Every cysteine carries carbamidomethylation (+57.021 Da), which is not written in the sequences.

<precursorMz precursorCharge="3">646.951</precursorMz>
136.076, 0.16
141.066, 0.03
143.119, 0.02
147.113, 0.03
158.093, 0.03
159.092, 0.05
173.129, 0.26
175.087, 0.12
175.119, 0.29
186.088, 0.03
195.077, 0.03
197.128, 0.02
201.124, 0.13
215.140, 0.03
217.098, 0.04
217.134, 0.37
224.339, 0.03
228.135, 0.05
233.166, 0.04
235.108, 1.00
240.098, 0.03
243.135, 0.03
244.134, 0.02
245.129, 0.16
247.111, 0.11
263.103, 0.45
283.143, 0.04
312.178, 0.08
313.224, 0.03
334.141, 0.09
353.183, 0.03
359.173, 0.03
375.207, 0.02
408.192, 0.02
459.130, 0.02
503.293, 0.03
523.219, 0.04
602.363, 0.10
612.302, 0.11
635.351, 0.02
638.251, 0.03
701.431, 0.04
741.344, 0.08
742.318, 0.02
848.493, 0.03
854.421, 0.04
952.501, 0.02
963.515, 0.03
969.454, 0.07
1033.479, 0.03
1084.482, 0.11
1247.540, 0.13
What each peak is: 175.119 y1 +R, 312.178 y2 +H, 612.302 y4 +NW, 741.344 y5 +E, 854.421 y6 +I, 969.454 y7 +D, 1084.482 y8 +D, 1247.540 y9 +Y, 263.103 b2 +DF, 334.141 b3 +A, 158.093 y1-NH3, 235.108 a2, 186.088 internal AN, 215.140 internal IE-CO, 217.134 internal PF-CO, 243.135 internal IE, 245.129 internal PF, 359.173 internal NPF, 408.192 internal PFY, 523.219 internal PFYD, 638.251 internal PFYDD, 136.076 imm Y, 159.092 imm W
Leading candidate: DFANPFYDDIENWHR, probability 0.99
Mods: none
Molecular formula: C89H115N23O27
Calculated mass: 1937.8333 Da
Intensity explained: 71%
Backbone bonds with an ion: 10 of 14
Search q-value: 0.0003
Protein match: Peptidase S8/S53 domain-containing protein (SMACR_00009, A0A8S8ZDY1)
Protein positions: 655-669
Taxon: Sordaria macrospora
Residues whose order the peaks leave open: D1-F2, N4-F6, N12-W13

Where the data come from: The biological material was derived from Sordaria macrospora. Proximity labeling (BioID) with a smaller miniTurboID biotin ligase was tested in the filamentous fungus Sordaria macrospora, using the STRIPAK interactor SCI1 as bait. Strains expressing SCI1-TurboID, SCI1-miniTurboID (complementing a sci1 deletion) or free TurboID (control) were grown in three biological replicates, and biotinylated proteins were enriched and identified by label-free LC-MS. Experimental condition: material: mycelium, biotin affinity-enriched proteins; medium: Biomalt maize medium. The protein sample was treated with trypsin for digestion. Instrument: Q Exactive HF. These are deconvoluted peaks, so an ion of higher charge, the precursor included, can appear at its 1+ m/z.